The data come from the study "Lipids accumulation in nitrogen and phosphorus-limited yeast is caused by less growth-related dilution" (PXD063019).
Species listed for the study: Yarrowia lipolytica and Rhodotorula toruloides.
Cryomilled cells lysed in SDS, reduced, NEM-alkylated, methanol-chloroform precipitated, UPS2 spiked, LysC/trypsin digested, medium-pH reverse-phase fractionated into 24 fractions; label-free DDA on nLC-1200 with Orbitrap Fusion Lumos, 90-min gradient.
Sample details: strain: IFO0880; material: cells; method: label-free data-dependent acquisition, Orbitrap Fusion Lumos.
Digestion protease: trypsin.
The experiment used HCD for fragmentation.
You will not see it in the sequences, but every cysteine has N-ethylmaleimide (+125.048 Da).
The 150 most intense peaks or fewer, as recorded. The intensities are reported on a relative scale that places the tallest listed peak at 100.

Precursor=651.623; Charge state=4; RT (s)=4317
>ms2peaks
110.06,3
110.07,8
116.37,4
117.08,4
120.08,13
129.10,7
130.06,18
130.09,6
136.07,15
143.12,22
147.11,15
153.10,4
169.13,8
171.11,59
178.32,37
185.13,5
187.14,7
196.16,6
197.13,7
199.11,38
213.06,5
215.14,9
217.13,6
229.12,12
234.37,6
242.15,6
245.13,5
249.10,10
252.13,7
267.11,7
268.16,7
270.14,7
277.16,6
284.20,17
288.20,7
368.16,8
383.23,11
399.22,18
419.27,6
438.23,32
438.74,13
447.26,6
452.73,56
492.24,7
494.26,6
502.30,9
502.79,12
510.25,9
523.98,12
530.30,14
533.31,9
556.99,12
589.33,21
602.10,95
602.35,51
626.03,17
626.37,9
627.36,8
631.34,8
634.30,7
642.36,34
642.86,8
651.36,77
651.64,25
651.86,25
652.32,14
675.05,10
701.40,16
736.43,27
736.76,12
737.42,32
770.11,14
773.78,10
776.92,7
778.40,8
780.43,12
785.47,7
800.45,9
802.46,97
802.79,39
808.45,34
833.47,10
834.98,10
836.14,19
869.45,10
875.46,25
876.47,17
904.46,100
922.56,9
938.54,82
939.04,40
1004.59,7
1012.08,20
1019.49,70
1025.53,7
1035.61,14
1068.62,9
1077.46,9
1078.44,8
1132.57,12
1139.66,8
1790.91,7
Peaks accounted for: 147.11 y1; 737.42 y7; 808.45 y8; 1004.59 y10; 502.79 y10++; 776.92 y15++; 833.47 y16++; 626.03 y18+++; 1012.08 y19++; 675.05 y19+++; 1068.62 y20++; 736.43 y21+++; 770.11 y22+++; 802.46 y23+++; 602.10 y23++++; 836.14 y24+++; 627.36 y24++++; 199.11 b2; 938.54 b9; 800.45 b15++; 129.10 y1-H2O; 130.09 y1-NH3; 171.11 a2; 268.16 a3; 252.13 int. PTA-H2O; 270.14 int. PTA; 383.23 int. PTAL; 492.24 int. PPPEA; 530.30 int. PTALF; 110.07 Imm-H; 120.08 Imm-F; 602.35 y23++++ iso1; 626.37 y18+++ iso1; 736.76 y21+++ iso1; 802.79 y23+++ iso1
Possible identities:
* PTPTALFPLIARPSHPVAPPPEAVK (very high)
Chemical formula: C123H195N31O31 | Monoisotopic mass: 2602.4635 Da | Intensity explained: 44% | Backbone bonds with an ion: 13 of 24 | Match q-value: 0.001 | Protein's organism: Rhodotorula toruloides | Neutral mass: 2602.463 Da